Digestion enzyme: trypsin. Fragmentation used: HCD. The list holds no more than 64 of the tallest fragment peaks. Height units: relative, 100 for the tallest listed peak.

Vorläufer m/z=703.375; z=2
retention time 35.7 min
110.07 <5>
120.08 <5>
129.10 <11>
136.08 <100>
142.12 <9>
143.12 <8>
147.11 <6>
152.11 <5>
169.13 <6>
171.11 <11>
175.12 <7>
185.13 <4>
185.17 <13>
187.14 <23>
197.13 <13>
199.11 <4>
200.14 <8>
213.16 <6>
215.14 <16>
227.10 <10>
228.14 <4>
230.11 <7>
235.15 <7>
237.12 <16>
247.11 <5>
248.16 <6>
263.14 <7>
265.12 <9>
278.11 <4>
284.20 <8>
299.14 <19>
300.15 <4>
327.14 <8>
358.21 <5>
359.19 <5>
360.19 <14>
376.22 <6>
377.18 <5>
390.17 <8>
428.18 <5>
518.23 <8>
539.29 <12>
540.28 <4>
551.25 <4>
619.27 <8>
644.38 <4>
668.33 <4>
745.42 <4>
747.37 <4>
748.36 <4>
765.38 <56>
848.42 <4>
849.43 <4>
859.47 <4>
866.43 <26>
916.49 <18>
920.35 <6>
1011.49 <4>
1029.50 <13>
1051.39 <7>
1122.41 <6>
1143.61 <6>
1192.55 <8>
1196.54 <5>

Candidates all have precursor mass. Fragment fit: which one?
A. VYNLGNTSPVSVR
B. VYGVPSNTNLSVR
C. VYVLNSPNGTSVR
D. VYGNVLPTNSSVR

Best fit: A
Totals of matched b and y ions: 8 for A, 3 for B, 3 for C and 3 for D.

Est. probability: 99%
Fragment assignments:
y1 175.12
y6 644.38
y7 745.42
y8 859.47
y9 916.49
y11 1143.61
b2 263.14
b3 377.18
a2 235.15
imm(Y) 136.08
Another precursor seems to contribute: LTYYTPEYQTK [z=2] - y1 147.11, b2 215.14, y2 248.16, y3 376.22, y4 539.29, y5 668.33, y6 765.38, y7 866.43, y8 1029.50, y9 1192.55